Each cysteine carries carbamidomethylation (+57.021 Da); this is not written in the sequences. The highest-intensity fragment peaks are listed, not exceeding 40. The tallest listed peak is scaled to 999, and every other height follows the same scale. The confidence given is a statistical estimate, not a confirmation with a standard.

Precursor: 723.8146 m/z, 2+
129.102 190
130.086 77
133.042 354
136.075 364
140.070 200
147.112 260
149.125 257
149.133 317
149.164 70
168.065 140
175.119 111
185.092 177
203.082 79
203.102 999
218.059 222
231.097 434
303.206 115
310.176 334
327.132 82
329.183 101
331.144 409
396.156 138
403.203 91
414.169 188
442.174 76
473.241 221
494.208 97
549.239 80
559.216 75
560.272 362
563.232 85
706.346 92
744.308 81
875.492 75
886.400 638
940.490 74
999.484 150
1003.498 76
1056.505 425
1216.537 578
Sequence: TECGLYYSYYK (99%)
Mods: only the fixed ones
Molecular formula: C67H91N13O21S
Mass error: -1.8 ppm
Bond coverage: 8 of 10
Source protein: Protein C-mannosyl-transferase DPY19L3 (DPY19L3, Q6ZPD9)
Protein positions: 89-99
Residues whose order the peaks leave open: T1-E2
Fragment annotation:
129.102 190 y1-H2O
130.086 77 y1-NH3
133.042 354 immonium C(cam)
136.075 364 immonium Y
140.070 200 ?
147.112 260 y1
149.125 257 ?
149.133 317 ?
149.164 70 ?
168.065 140 ?
175.119 111 ?
185.092 177 ?
203.082 79 ?
203.102 999 a2
218.059 222 internal-CG
231.097 434 b2
303.206 115 ?
310.176 334 y2
327.132 82 internal-YY
329.183 101 ?
331.144 409 internal-CGL
396.156 138 internal-YYS-H2O
403.203 91 ?
414.169 188 internal-YYS
442.174 76 ?
473.241 221 y3
494.208 97 internal-CGLY
549.239 80 ?
559.216 75 ?
560.272 362 y4
563.232 85 ?
706.346 92 ?
744.308 81 ?
875.492 75 ?
886.400 638 y6
940.490 74 ?
999.484 150 y7
1003.498 76 ?
1056.505 425 y8
1216.537 578 y9

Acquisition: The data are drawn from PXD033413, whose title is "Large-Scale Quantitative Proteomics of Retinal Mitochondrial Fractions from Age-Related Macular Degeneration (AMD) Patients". Source organism: Homo sapiens. Enzyme: trypsin. Spectrometer: Orbitrap Fusion Lumos.